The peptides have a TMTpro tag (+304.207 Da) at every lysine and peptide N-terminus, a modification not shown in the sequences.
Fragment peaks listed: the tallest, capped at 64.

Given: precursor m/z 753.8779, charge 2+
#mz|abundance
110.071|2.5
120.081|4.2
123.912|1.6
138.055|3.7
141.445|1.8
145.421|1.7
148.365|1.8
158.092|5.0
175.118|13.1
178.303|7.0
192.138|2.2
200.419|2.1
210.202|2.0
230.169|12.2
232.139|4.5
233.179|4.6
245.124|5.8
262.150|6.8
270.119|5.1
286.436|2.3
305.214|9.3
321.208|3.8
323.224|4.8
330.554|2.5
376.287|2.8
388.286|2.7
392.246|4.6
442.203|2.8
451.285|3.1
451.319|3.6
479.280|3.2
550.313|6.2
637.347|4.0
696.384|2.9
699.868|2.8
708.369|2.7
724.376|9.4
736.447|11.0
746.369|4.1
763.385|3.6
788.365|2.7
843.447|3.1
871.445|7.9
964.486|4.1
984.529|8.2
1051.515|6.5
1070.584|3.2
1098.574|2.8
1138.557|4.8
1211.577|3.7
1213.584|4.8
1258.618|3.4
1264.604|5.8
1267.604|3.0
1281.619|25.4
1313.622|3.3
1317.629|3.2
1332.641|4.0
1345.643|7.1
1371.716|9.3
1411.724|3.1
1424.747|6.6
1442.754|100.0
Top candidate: SSASSFLNM(ox)SR
Est. probability: 99%
Modifications: oxidation on M9
Molecular formula: C56[13C]7H104N16[15N]2O22S
Calculated monoisotopic mass: 1505.7469 Da
Mass error: -3.7 ppm
Cleavages seen: 10 of 10
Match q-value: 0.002
Protein match: AarF domain-containing protein kinase 1 (Adck1, Q9D0L4)
Protein positions: 449-459
Observed mass: 1505.741 Da
Fragment assignments: 175.118 = y1, 262.150 = y2, 392.246 = b1, 479.280 = b2, 550.313 = b3, 637.347 = b4, 724.376 = b5, 871.445 = b6, 984.529 = b7, 1098.574 = b8, 1332.641 = b10, 158.092 = y1-NH3, 245.124 = y2-NH3, 964.486 = y9-CH4SO, 1051.515 = y10-CH4SO, 451.285 = a2, 696.384 = a5, 843.447 = a6, 1070.584 = a8, 120.081 = F immonium, 305.214 = intact tag

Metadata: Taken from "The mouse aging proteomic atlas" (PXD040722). Organism of origin: Mus musculus. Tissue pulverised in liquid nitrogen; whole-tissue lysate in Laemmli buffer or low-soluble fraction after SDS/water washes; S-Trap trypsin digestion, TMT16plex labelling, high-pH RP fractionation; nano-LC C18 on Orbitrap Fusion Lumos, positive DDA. Experimental condition: strain: C57BL/6J; genotype: wild type; mixed in run: ages 6, 15, 24 and 30 months. Digestion of the proteins employed trypsin. Source instrument: Orbitrap Fusion Lumos.